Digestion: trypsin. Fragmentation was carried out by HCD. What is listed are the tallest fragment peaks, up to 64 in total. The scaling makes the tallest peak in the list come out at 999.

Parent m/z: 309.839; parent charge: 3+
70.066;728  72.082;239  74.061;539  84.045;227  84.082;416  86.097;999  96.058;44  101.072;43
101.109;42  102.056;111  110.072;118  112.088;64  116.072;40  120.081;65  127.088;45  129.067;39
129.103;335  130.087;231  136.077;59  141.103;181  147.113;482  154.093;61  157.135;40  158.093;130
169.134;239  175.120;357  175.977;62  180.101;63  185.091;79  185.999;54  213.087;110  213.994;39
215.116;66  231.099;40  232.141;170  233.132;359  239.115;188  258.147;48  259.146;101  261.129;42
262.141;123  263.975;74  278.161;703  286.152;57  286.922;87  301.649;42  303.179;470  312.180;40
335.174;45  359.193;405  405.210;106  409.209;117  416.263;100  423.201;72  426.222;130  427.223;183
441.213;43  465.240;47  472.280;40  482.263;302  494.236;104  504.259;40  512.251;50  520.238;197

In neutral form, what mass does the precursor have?
Mass (neutral) 926.495 Da, computed as (m/z − 1.00728) × 3.

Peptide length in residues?
Residues: 9.

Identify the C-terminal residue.
Arginine, symbol R.

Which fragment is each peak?
175.120,y1 +R
232.141,y2 +G
303.179,y3 +A
416.263,y4 +L
239.115,b2 +TH
441.213,b4 +TT
512.251,b5 +A
158.093,y1-NH3
215.116,y2-NH3
286.152,y3-NH3
423.201,b4-H2O
494.236,b5-H2O
74.061,a1
86.097,immonium L/I
110.072,immonium H
112.088,immonium R-NH3

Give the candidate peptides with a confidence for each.
THTTALAGR
Match probability: 0.99

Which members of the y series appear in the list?
y1, y2, y3 and y4.

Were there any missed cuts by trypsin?
No missed cleavages.

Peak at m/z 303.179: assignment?
The ion y3 accounts for m/z 303.179: the last 3 residues (AGR), charge 1+.

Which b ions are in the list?
b2, b4 and b5.